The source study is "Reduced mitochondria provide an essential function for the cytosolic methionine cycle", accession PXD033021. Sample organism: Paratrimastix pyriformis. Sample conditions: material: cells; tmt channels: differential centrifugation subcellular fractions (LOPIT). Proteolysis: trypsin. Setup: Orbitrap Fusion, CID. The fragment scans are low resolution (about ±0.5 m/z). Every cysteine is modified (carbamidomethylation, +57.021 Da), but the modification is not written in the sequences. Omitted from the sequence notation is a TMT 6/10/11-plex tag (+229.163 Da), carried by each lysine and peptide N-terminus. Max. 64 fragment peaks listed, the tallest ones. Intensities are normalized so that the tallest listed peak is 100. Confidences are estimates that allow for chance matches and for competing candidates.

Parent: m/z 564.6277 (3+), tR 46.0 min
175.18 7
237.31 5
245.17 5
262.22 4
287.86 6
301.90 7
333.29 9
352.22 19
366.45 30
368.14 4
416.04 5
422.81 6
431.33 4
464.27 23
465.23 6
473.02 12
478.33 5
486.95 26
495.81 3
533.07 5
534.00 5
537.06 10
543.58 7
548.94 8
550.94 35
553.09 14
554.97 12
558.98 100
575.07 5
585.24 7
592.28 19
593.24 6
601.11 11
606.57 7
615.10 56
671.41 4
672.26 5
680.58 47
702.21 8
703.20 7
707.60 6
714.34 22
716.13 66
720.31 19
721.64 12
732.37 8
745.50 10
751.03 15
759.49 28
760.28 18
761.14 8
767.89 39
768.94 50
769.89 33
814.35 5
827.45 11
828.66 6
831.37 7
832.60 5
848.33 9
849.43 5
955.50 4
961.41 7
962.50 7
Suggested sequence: SREELQQQMASR (confident)
Modified residues: only the fixed ones
Elemental formula: C65[13C]4H119N22[15N]O24S
Monoisotopic mass: 1690.8624 Da
Precursor mass error: -0.6 ppm
Cleavages seen: 8 of 11
Protein: Protein ZIP4 homolog (PAPYR_5600, A0ABQ8ULQ6)
Position in protein: 1802-1813
Species: Paratrimastix pyriformis
Neutral mass: 1690.861 Da
Residues whose order the peaks leave open: S1-E4
Peaks accounted for: 175.18 y1; 245.17 y2-NH3; 262.22 y2; 333.29 y3; 366.45 b4^2+; 422.81 b5^2+; 464.27 y4; 465.23 y4 13C; 486.95 b6^2+; 550.94 b7^2+; 558.98 precursor-H2O^3+; 592.28 y5; 593.24 y5 13C; 615.10 b8^2+; 680.58 b9^2+; 714.34 b4-NH3; 716.13 b10^2+; 720.31 y6; 759.49 b11^2+; 827.45 b5-NH3; 848.33 y7; 849.43 y7 13C; 961.41 y8